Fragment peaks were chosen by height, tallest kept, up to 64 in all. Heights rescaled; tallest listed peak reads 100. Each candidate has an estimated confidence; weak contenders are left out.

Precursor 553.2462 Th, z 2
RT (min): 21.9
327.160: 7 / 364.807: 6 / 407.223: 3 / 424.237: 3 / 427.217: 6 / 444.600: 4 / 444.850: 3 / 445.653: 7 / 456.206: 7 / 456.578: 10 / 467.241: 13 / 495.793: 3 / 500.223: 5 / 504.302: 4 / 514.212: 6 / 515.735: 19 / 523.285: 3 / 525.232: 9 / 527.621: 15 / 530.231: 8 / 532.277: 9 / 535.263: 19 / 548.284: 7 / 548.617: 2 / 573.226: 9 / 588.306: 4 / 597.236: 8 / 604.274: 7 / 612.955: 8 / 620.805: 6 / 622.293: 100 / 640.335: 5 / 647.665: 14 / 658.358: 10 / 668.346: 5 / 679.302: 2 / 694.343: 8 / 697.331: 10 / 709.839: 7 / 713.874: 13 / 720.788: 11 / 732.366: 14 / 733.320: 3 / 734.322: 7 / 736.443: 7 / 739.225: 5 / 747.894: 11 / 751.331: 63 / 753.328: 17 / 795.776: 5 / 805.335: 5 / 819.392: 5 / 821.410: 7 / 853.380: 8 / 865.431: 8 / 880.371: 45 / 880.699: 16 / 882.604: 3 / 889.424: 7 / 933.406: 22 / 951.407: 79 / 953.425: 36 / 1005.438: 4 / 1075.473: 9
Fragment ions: internal-PAEES 514.212 | y9-18^2+ 515.735 | y4 535.263 | y5-18 604.274 | y5 622.293 | y6-18 733.320 | y6 751.331 | y7 880.371 | y8-18 933.406 | y8 951.407
Match: GPAEESSSWR
Estimated confidence: secure, 99%
Close rivals: nothing close
Modified residues: none
Monoisotopic mass: 1104.4836 Da
Cleavages seen: 5 of 9
Precursor neutral mass: 1104.478 Da

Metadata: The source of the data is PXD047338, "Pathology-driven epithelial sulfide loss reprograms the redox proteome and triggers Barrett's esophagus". Sampled organism(s): Homo sapiens. Recorded for this sample: material: esophageal biopsy. For digestion, trypsin was used. Instrument used: timsTOF Pro 2.